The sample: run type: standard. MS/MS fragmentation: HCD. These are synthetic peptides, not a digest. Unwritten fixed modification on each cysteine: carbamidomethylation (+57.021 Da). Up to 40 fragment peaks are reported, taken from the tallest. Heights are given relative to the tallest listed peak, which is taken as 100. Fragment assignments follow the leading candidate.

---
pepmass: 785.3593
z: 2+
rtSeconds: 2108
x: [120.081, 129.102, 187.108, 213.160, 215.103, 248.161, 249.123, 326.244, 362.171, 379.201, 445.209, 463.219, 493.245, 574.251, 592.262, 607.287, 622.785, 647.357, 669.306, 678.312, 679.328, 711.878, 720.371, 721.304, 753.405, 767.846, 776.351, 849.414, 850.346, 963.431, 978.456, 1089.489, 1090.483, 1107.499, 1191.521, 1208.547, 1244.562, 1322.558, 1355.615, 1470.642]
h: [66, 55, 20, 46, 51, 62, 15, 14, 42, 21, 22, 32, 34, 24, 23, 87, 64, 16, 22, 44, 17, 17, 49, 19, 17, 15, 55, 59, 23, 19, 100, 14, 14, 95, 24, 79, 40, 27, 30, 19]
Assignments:
120.081: immonium F
187.108: a2
215.103: b2
248.161: y2
249.123: int. FT
362.171: b3
379.201: y3
445.209: b4-H2O
463.219: b4
493.245: y4
574.251: b5-H2O
592.262: b5
607.287: y5
669.306: y11-H2O²⁺
678.312: y11²⁺
720.371: y6
721.304: b6
776.351: precursor-H2O²⁺
849.414: y7
850.346: b7
963.431: b8
978.456: y8
1089.489: y9-H2O
1090.483: y9-H2O isotope
1107.499: y9
1191.521: b10
1208.547: y10
1322.558: b11
1355.615: y11
1470.642: y12
Possible sequences:
* VDFTEEEINNMKT | 99%
Modifications: none
Mass error: +0.8 ppm
Share of listed intensity explained: 80%
Bonds covered: 11 of 12
Order not shown by the fragments: K12-T13